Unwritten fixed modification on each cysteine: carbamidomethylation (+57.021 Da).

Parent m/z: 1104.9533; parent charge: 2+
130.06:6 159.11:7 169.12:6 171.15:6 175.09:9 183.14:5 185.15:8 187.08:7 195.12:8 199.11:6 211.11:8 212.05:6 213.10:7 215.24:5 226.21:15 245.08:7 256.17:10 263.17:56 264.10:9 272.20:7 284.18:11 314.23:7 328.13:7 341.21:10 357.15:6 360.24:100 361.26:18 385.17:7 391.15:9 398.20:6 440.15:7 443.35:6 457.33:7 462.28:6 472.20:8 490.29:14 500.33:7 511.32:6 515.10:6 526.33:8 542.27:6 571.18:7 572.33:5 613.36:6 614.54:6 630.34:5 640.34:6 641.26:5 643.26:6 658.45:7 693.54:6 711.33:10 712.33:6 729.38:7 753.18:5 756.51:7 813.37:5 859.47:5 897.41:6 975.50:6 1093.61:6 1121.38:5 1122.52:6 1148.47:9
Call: DDPWGSAPASGSFSGADDEPPF 0.90
Modified residues: none
Elemental formula: C97H129N23O37
Calculated monoisotopic mass: 2207.8920 Da
Error: +0.0 ppm
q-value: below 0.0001
Organism: Mycolicibacterium smegmatis
Order not shown by the fragments: D1-P3, W4-G5, P8-A9, S10-E19, P21-F22
Fragment annotation: 159.11 imm W, 213.10 b2-H2O+, 245.08 y2-H2O+, 263.17 y2+, 328.13 b3+, 360.24 y3+, 361.26 y3+ iso1, 472.20 y4-NH3+, 571.18 b5+, 630.34 a6+, 640.34 b6-H2O+, 658.45 b6+, 711.33 b7-H2O+, 729.38 b7+, 897.41 b9+

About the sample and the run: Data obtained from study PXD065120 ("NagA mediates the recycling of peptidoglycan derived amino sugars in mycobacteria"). Derived from Mycolicibacterium smegmatis. The sample: material: whole cells; medium: Middlebrook 7H9; time: mid-exponential phase (OD600 0.8); genotype: wild type. Protease used: trypsin. Spectra from Orbitrap Fusion. Fragment masses are of low resolution, good to about 0.5 m/z.